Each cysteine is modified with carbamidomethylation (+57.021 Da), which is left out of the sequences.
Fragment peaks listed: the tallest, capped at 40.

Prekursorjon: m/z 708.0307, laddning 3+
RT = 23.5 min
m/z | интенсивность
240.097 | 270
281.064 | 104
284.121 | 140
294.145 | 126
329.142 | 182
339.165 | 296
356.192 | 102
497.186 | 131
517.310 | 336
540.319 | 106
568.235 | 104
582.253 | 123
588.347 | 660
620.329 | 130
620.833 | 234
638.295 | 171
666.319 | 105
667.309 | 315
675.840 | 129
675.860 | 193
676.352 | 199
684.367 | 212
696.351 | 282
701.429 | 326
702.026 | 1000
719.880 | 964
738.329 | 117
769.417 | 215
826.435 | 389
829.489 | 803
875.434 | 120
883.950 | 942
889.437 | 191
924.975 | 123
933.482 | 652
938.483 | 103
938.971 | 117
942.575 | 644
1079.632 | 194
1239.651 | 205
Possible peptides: {"QQVDNVAQCHIQLAQTLR": "99%"}
Modifications: only the fixed ones
Formula: C88H148N30O29S
Share of listed intensity explained: 81%
Bonds covered: 13 of 17
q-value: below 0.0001
Source protein: Proline-serine-threonine phosphatase-interacting protein 2 (Pstpip2, Q99M15)
Location: 82-99
Organism: Mus musculus
Residues whose order the peaks leave open: Q15-R18
Interpreted peaks:
517.31 y4
588.35 y5 +A
701.43 y6 +L
829.49 y7 +Q
942.58 y8 +I
1079.63 y9 +H
540.32 y9^2
1239.65 y10 +C
620.33 y10^2
684.37 y11^2 +Q
719.88 y12^2 +A
769.42 y13^2 +V
826.44 y14^2 +N
883.95 y15^2 +D
933.48 y16^2 +V
356.19 b3 +QQV
875.43 y15-17^2
924.98 y16-17^2
240.10 b2-17
339.17 b3-17
568.24 b5-17
666.32 b6-18
667.31 b6-17
582.25 b10-17^2
638.30 b11-18^2
702.03 prec-18^3

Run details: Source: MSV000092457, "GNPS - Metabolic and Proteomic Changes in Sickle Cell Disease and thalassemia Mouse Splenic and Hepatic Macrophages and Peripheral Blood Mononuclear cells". Sample species: Mus musculus. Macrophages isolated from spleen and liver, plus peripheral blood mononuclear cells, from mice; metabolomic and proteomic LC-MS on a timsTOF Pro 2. Conditions of this sample: material: spleen macrophages; health: beta-thalassemia; genotype: Hbbth3/+ (heterozygous beta1/beta2 globin deletion). Proteins were cut into peptides with trypsin. Run on timsTOF Pro 2.